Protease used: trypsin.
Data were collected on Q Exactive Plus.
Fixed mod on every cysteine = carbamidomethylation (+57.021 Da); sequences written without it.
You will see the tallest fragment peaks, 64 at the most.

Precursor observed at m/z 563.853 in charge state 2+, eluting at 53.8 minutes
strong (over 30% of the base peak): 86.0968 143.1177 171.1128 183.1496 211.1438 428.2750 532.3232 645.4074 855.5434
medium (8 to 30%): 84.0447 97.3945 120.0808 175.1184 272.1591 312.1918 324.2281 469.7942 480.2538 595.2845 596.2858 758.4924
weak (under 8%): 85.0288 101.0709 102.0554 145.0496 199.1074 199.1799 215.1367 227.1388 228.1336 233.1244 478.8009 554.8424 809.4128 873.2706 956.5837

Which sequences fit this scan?
GITPILPIFR
Conf.: 99%
Close rivals: none

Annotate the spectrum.
855.5434 -> y7; 532.3232 -> y4; 86.0968 -> imm. L/I; 645.4074 -> y5; 143.1177 -> a2; 171.1128 -> b2; 211.1438 -> int. PI; 428.2750 -> y7 2+; 183.1496 -> int. PI-CO; 758.4924 -> y6; 272.1591 -> b3; 324.2281 -> int. PIL; 120.0808 -> imm. F; 175.1184 -> y1; 469.7942 -> y8-H2O 2+; 312.1918 -> int. ITP; 478.8009 -> y8 2+; 199.1074 -> int. TP; 956.5837 -> y8; 554.8424 -> precursor-H2O 2+; 215.1367 -> int. IT